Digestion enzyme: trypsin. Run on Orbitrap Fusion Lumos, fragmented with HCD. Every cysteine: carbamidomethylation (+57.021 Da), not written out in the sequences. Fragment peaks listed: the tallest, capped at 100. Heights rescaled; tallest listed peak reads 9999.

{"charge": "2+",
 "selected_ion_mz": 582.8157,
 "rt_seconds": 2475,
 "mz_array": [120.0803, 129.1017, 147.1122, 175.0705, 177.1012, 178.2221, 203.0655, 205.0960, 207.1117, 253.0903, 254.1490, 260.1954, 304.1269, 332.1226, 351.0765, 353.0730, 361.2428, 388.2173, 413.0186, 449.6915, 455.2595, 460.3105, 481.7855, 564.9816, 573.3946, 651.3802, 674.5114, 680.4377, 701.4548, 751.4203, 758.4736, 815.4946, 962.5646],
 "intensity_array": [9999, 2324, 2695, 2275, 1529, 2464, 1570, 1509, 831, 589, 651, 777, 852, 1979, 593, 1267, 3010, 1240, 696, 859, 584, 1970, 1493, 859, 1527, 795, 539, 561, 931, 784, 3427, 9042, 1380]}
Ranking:
#1 DSFGGQIVTIK, near certain, 99%
Modified residues: none; Elemental formula: C52H85N13O17; Theoretical neutral mass: 1163.6186 Da; Mass error: -1.5 ppm; Bond coverage: 9 of 10; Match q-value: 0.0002
Annotated peaks:
immonium F	120.0803
y(1)-H2O	129.1017
y(1)	147.1122
a(2)	175.0705
int FG-CO	177.1012
b(2)	203.0655
int FG	205.0960
y(2)	260.1954
b(3)-H2O	332.1226
y(3)	361.2428
y(4)	460.3105
y(9) 2+	481.7855
y(5)	573.3946
y(6)	701.4548
y(7)	758.4736
y(8)	815.4946
y(9)	962.5646